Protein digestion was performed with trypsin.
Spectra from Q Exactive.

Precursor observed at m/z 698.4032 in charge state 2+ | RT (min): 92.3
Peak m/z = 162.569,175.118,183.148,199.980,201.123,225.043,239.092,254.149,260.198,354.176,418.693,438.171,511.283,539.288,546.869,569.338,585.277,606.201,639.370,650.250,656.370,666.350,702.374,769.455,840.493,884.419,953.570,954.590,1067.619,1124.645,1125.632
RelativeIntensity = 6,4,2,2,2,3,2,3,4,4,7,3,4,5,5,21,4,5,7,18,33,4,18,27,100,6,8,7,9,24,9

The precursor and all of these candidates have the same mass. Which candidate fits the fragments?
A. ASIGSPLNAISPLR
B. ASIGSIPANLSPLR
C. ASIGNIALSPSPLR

C.

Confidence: 0.99
Ions assigned:
mz,ion
175.12,y1
201.12,int. SI
254.15,b3-H2O
569.34,y5
656.37,y6
769.46,y7
840.49,y8
953.57,y9
1067.62,y10
1124.65,y11